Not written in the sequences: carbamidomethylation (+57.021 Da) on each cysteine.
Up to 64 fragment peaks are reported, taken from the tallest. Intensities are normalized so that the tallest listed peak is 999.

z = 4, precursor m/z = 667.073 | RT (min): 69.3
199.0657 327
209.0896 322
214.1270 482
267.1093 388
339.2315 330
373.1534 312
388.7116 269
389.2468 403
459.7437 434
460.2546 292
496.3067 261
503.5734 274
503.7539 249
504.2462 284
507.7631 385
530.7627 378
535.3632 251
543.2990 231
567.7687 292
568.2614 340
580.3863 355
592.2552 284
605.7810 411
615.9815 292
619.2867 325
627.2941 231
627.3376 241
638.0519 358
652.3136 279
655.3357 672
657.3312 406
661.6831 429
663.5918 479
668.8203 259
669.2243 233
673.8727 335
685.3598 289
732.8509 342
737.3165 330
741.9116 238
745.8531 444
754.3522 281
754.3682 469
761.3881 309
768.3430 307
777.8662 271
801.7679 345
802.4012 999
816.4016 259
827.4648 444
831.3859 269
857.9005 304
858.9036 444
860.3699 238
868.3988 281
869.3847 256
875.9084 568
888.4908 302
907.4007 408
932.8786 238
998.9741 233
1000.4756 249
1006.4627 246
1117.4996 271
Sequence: GRPLACFLNEPYLQVDFHTEMK, fairly confident, 90%
Modifications: only the fixed ones
Elemental formula: C120H181N31O34S2
Calculated monoisotopic mass: 2664.2829 Da
Matched intensity: 26%
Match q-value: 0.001
Taxon: Homo sapiens
Observed mass: 2664.263 Da
Assignments:
802.4012,b7
655.3357,b6
875.9084,y14++
214.1270,b2
754.3682,y12++
745.8531,y12-NH3++
907.4007,y7
567.7687,y9++
504.2462,internal-FLNE
1117.4996,y9-NH3
1006.4627,y8
627.3376,a6
627.2941,y5-H2O

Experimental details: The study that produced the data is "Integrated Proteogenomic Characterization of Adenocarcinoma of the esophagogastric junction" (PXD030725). Organism: Homo sapiens. Experimental condition: material: esophagogastric junction tissue. Protease used: trypsin. Source instrument: autoflex.